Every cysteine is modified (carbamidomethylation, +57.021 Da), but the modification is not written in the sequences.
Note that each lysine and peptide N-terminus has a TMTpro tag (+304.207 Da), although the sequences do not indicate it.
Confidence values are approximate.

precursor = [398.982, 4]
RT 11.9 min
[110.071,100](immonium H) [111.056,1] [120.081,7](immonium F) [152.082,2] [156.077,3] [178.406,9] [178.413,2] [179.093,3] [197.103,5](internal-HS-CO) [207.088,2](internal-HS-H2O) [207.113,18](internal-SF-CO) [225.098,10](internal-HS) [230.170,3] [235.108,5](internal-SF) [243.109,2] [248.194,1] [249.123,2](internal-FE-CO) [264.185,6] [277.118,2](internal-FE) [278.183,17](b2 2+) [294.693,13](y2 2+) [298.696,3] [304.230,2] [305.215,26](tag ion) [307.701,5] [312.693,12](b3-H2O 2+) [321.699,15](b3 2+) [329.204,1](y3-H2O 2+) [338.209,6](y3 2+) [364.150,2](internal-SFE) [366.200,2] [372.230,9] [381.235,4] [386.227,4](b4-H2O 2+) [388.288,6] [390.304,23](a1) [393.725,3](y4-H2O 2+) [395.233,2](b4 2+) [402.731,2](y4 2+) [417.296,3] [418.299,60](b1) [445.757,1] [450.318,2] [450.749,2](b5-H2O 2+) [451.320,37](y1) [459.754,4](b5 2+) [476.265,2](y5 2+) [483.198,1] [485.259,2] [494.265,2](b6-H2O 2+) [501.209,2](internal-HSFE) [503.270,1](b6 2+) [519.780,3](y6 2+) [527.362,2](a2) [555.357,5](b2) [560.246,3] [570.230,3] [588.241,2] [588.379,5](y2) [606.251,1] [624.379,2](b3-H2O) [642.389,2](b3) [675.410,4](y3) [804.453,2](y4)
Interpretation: LHSFESHK
Estimated probability: 99%
Explained intensity: 83%
Cleavages seen: 7 of 7
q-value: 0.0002
Source protein: Histone-binding protein RBBP4 (RBBP4, Q09028)
Species: Homo sapiens
Order not fixed by the main ion series: none

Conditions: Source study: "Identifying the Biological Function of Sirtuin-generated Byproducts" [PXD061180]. The origin of the sample is Homo sapiens. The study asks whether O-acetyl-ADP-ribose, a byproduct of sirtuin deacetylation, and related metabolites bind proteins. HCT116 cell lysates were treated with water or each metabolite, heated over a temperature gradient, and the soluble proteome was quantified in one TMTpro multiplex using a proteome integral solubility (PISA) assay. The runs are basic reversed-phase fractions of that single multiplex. Sample conditions: strain: HCT116; material: cell lysate; extract: soluble fraction after 48-58 °C heat gradient; multiplexed treatments: water control, O-acetyl-ADP-ribose, ADP-ribose, nicotinamide, NAD, AMP (1 mM each). Peptides were produced with trypsin as the protease. The fragmentation method was HCD, and the measurements were made on Orbitrap Fusion Lumos.